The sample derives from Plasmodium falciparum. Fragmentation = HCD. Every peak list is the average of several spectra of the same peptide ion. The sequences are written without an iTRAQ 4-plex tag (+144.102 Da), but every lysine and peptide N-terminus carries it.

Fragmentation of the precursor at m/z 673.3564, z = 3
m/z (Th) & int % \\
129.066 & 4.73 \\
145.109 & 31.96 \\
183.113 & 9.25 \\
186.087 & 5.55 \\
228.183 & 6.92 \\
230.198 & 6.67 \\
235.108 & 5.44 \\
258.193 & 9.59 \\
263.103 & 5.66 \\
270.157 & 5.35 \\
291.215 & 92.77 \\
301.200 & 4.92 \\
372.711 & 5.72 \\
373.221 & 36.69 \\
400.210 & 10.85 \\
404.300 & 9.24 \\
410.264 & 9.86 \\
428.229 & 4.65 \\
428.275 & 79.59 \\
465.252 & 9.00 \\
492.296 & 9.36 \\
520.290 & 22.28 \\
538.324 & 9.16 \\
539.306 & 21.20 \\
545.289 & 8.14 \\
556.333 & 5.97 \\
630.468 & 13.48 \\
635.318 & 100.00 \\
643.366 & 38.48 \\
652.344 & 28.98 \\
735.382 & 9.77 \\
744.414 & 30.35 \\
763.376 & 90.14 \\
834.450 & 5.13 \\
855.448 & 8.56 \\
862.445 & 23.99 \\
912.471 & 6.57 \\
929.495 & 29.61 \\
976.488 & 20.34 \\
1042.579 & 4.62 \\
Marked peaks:
| m/z | ion |
|---|---|
| 635.32 | b4 |
| 291.22 | y1 |
| 763.38 | b5 |
| 428.28 | y2 |
| 643.37 | y4 |
| 373.22 | b2 |
| 145.11 | intact tag |
| 744.41 | y5 |
| 929.50 | y7 |
| 862.45 | b6 |
| 520.29 | b3 |
| 539.31 | y3-NH3 |
| 976.49 | b7 |
| 410.26 | y2-H2O |
| 735.38 | a5 |
| 258.19 | b1 |
| 492.30 | a3 |
| 538.32 | y3-H2O |
| 465.25 | y7^2 |
| 855.45 | y6-NH3 |
| 230.20 | a1 |
| 912.47 | y7-NH3 |
| 556.33 | y3 |
| 372.71 | y5^2 |
| 263.10 | int(DF) |
| 186.09 | int(GQ) |
| 235.11 | int(DF-CO) |
| 270.16 | y3-NH3^2 |
| 834.45 | a6 |
| 428.23 | y6-NH3^2 |
| 1042.58 | y8 |
Match: IDFDQVNLGQTSQHK, 0.99
Theoretical neutral mass: 2017.0472 Da
Explained intensity: 89%
Bonds covered: 13 of 14